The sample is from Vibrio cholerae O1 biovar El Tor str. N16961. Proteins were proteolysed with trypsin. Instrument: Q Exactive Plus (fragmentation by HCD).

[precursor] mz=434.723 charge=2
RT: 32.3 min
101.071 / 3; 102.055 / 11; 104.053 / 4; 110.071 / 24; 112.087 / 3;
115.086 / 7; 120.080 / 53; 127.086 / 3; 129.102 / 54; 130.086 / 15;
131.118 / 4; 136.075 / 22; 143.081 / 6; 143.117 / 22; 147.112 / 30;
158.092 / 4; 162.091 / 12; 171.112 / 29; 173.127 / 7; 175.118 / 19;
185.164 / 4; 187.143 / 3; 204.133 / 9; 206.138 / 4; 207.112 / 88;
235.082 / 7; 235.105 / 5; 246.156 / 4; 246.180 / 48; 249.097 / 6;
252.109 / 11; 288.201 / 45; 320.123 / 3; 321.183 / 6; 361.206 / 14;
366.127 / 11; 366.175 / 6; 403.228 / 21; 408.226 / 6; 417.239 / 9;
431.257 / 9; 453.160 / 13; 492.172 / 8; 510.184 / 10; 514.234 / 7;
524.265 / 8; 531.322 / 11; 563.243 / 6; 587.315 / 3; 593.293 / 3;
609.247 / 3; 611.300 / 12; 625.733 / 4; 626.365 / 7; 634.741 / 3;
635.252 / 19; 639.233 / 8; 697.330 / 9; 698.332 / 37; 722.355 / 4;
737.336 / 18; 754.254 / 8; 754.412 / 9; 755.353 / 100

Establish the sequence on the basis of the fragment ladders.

From precursor m/z 434.723 and charge 2+, the neutral mass comes to 867.431 Da.

For the y series, read from the C-terminus and start from water plus a proton (19.018):
y1 147.112: +128.094 = K
y2 246.180: +99.068 = V
y3 361.206: +115.026 = D
y4 524.265: +163.059 = Y
y5 611.300: +87.035 = S
y6 698.332: +87.032 = S
y7 755.353: +57.021 = G
Remainder from the last y ion to MH+: 113.09 = L/I

Peptide match LGSSYDVK; calc. mass 867.434 Da. The steps do not tell L from I, so the letters chosen there are not shown by the ladders.

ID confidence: 0.99
Peaks accounted for:
  147.112 y1
  246.180 y2
  361.206 y3
  524.265 y4
  611.300 y5
  698.332 y6
  755.353 y7
  171.112 b2
  129.102 y1-H2O
  130.086 y1-NH3
  593.293 y5-H2O
  737.336 y7-H2O
  143.117 a2
  366.127 internal SYD
  453.160 internal SSYD
  136.075 Imm-Y